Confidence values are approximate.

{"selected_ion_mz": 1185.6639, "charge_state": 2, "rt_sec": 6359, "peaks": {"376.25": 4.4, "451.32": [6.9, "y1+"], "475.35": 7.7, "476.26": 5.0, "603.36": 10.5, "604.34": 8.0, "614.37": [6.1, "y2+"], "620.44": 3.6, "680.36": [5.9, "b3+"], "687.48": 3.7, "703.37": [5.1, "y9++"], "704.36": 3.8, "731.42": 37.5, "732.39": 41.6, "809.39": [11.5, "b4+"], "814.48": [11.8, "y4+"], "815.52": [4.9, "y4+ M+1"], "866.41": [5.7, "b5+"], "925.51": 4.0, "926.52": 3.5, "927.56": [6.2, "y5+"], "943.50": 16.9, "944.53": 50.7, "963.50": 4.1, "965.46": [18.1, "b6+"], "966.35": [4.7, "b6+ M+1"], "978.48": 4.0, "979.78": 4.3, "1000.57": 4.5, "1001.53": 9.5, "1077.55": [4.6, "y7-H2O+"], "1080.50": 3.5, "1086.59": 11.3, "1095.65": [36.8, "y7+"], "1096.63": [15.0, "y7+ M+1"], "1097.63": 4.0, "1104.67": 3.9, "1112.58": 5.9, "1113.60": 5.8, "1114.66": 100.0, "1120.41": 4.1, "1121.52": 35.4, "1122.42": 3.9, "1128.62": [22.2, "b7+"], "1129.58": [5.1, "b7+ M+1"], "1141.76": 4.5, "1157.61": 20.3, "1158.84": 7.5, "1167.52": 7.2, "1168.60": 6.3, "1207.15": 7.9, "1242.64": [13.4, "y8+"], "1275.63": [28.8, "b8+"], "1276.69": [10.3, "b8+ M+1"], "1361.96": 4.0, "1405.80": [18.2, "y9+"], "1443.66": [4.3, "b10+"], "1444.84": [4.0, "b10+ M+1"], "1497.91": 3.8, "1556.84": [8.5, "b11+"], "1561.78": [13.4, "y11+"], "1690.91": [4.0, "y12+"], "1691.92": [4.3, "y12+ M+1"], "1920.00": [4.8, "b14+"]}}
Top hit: [TMTpro]-DIFEGVYFPAISLYK[TMTpro] [almost certain]
Modified residues: a TMTpro tag on the N-terminus and a TMTpro tag on K15
Elemental formula: C103[13C]14H174N18[15N]4O29
Theoretical neutral mass: 2369.3168 Da
Precursor mass error: -1.5 ppm
Explained intensity: 38%
Backbone bonds with an ion: 10 of 14
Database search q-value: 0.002
Protein match: Set1/Ash2 histone methyltransferase complex subunit ASH2 (ASH2L, Q9UBL3)
Taxon: Homo sapiens
Order taken from the database: D1-F3, P9-A10, S12-L13

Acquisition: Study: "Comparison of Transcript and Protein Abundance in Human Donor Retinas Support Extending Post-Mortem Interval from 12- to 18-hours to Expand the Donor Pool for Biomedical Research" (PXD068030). Sample organism: Homo sapiens. Experimental condition: material: retina (macular punch inferior to fovea); mixed in multiplex: post-mortem interval 12 h and 18 h, 7 donors; fraction: high pH fraction 35% acetonitrile. Digestion: trypsin. The spectra come from Orbitrap Eclipse, and fragmentation was by CID. Expect fragment mass errors of up to 0.5 m/z.